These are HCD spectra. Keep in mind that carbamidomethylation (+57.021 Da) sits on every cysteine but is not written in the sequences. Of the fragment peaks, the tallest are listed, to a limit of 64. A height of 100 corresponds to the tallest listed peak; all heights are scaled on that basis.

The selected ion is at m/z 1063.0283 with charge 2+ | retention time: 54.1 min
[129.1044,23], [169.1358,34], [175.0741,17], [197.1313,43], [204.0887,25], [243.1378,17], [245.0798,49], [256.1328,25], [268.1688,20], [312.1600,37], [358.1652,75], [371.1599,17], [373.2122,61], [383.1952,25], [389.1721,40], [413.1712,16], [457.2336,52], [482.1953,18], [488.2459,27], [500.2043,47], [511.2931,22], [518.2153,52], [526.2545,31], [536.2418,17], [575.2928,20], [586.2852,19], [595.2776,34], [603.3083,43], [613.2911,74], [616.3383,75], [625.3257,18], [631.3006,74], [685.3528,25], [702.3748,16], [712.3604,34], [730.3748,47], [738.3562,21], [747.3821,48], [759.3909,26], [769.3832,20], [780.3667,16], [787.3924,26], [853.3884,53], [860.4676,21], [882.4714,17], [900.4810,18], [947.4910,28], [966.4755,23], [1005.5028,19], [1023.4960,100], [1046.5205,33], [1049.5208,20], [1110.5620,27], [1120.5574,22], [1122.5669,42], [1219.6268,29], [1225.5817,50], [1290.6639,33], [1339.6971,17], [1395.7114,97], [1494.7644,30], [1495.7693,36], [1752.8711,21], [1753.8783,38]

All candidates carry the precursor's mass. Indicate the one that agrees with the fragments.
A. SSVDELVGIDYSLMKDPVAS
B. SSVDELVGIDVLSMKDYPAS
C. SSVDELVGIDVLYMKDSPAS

Result: A, SSVDELVGIDYSLMKDPVAS. For the b and y ions, the match counts are 17 for A, 11 for B and 11 for C.

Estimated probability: 99%
Assigned peaks: 169.1358 (PV-CO internal); 175.0741 (b_2); 197.1313 (PV internal); 243.1378 (EL internal); 245.0798 (DE internal); 256.1328 (b_3-H2O); 268.1688 (PVA internal); 312.1600 (DPV internal); 358.1652 (DEL internal); 371.1599 (b_4-H2O); 373.2122 (y_4); 383.1952 (DPVA internal); 389.1721 (b_4); 457.2336 (VDEL internal); 488.2459 (y_5); 500.2043 (b_5-H2O); 518.2153 (b_5); 603.3083 (a_6); 613.2911 (y_11^2+); 616.3383 (y_6); 631.3006 (b_6); 702.3748 (a_7); 712.3604 (b_7-H2O); 730.3748 (b_7); 747.3821 (y_7); 769.3832 (b_8-H2O); 787.3924 (b_8); 860.4676 (y_8); 882.4714 (b_9-H2O); 900.4810 (b_9); 947.4910 (y_9); 966.4755 (b_18-NH3^2+); 1110.5620 (y_10); 1225.5817 (y_11); 1395.7114 (y_13); 1494.7644 (y_14); 1495.7693 (y_14 iso1); 1752.8711 (b_16); 1753.8783 (b_16 iso1)